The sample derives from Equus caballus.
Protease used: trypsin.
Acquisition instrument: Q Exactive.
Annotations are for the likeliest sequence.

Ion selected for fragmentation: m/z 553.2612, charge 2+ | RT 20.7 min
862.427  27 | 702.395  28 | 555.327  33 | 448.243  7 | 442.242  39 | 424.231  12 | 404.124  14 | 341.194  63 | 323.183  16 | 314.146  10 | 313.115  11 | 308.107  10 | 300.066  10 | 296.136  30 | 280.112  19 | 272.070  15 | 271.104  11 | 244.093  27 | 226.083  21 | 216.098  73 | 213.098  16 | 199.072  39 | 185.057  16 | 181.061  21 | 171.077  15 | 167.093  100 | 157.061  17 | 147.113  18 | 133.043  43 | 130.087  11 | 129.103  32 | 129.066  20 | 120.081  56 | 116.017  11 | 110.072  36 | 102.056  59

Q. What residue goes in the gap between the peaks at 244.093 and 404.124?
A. Here the gap is 160.031, a match for cysteine (C) with carbamidomethylation with its residue mass of 160.031.

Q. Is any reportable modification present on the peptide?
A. Yes. To be listed: carbamidomethylation on C3 and carbamidomethylation on H7.

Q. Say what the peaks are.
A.
102.056  immonium E
110.072  immonium H
120.081  immonium F
129.103  y1-18
130.087  y1-17
133.043  immonium C(cam)
147.113  y1
216.098  a2
226.083  b2-18
244.093  b2
280.112  int C[Carbamidomethyl]F-28
296.136  int TH[Carbamidomethyl]
308.107  int C[Carbamidomethyl]F
323.183  y2-18
341.194  y2
404.124  b3
424.231  y3-18
442.242  y3
555.327  y4
702.395  y5
862.427  y6

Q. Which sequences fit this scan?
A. NEC[Carbamidomethyl]FLTH[Carbamidomethyl]K
Probability: 90%